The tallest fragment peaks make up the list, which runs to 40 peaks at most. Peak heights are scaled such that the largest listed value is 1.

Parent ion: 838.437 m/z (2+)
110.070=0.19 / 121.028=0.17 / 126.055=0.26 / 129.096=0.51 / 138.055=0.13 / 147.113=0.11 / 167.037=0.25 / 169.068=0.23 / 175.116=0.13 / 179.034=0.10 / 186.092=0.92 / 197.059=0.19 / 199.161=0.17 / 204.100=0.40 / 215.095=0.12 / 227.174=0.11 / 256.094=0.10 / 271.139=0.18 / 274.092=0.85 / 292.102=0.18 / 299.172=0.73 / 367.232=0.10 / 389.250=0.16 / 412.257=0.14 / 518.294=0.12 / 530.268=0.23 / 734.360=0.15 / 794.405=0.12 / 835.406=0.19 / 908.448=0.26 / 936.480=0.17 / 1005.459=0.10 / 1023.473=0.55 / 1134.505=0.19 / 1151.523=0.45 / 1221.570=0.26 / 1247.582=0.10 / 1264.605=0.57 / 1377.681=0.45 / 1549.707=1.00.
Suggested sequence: GQLLLENNFEEGKGK (confidence 99%)
Molecular formula: C73H118N20O25; Residues the ladder does not order: G1-L3, E6-N7, F9-E10, G12-G14
Fragment annotation: y1 = 147.113, b3 = 299.172, y4 = 389.250, b4 = 412.257, y5 = 518.294, y7 = 794.405, y8 = 908.448, y9-NH3 = 1005.459, y10-NH3 = 1134.505, y10 = 1151.523, y11-NH3 = 1247.582, y11 = 1264.605

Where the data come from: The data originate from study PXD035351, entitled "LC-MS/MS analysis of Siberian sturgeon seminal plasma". The sample material stems from Acipenser baerii. Recorded for this sample: material: seminal plasma; treatment: LH-RH injection. Protein cleavage by trypsin. Analysis was carried out on Orbitrap Exploris 480.